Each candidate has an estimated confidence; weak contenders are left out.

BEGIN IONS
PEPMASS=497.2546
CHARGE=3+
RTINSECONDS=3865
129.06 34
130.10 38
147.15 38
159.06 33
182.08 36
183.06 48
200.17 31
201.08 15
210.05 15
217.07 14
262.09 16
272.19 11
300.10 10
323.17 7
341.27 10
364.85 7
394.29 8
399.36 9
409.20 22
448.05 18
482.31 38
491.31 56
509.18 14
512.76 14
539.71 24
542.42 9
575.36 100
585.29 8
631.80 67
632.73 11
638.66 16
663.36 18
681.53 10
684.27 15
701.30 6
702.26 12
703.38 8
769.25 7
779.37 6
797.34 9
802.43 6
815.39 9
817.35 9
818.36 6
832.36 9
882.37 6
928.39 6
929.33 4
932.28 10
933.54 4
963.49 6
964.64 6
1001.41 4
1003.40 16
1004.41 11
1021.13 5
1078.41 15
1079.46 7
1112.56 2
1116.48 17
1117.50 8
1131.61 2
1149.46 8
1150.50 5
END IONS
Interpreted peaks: y1 +K 147.15; y2 +D 262.09; y3 +W 448.05; y6 +LRD 832.36; y7 +M 963.49; y7++ 482.31; y8 +D 1078.41; y8++ 539.71; y9 +A 1149.46; y9++ 575.36; y10++ +I 631.80; y11++ +V 681.53; b3 +QVI 341.27; y1-H2O 129.06; y5-H2O 701.30; y5-NH3 702.26; y6-NH3 815.39; b2-H2O 210.05; b3-H2O 323.17; b4-H2O 394.29; b5-H2O 509.18; b9-H2O++ 512.76; b11-H2O++ 663.36; a2 200.17; p-H2O+++ 491.31; W immonium 159.06; y8 isotope 1079.46; y9 isotope 1150.50
Possible peptides:
1. QVIADMLRDWDK (firm)
Modified residues: none
Formula: C65H104N18O20S
Mass error: +1.7 ppm
Matched intensity: 60%
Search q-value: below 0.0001
Measured neutral mass: 1488.742 Da
Residues the ladder does not order: L7-D9

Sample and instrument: Protein cleavage by trypsin. The mass spectrometer used was Orbitrap Fusion, with HCD as the fragmentation method. Fragment masses are of low resolution, good to about 0.5 m/z.